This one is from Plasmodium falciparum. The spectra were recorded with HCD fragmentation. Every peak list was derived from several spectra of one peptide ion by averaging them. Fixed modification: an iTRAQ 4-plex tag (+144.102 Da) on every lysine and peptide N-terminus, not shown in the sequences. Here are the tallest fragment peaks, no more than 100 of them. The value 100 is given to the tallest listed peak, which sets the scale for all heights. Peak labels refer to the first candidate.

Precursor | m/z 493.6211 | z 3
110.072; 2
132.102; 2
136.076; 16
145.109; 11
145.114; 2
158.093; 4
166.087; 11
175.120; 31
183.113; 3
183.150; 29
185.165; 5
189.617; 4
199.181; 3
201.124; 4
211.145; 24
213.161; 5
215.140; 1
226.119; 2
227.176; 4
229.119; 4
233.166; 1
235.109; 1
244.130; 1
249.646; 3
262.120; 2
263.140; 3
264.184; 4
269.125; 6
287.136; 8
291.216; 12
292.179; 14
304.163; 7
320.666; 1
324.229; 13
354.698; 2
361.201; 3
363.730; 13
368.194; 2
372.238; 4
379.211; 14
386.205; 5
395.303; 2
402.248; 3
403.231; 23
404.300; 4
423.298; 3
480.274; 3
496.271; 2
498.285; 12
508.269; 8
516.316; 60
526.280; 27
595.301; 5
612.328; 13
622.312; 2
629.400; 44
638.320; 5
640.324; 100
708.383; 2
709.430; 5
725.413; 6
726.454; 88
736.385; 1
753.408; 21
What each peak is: y1 at 175.12; y2 at 304.16; y3 at 403.23; y4 at 516.32; y5 at 629.40; y6 at 726.45; y6++ at 363.73; b1 at 292.18; b2 at 379.21; b3 at 526.28; b4 at 640.32; b5 at 753.41; y1-NH3 at 158.09; y2-NH3 at 287.14; y3-NH3 at 386.21; y6-NH3 at 709.43; b2-H2O at 361.20; b3-H2O at 508.27; b4-H2O at 622.31; b5-NH3 at 736.39; a1 at 264.18; a3 at 498.29; a4 at 612.33; a5 at 725.41; internal-LP-CO at 183.15; internal-LV-CO at 185.17; internal-LL-CO at 199.18; internal-VE-CO at 201.12; internal-LP at 211.15; internal-LV at 213.16; internal-LL at 227.18; internal-VE at 229.12; internal-SF at 235.11; internal-FN at 262.12; internal-LPL at 324.23; internal-PLLV at 423.30; cleaved tag at 145.11
Possible peptides:
- FSFNLPLLVER - 0.99
Intensity explained: 85%; Taxon: Plasmodium falciparum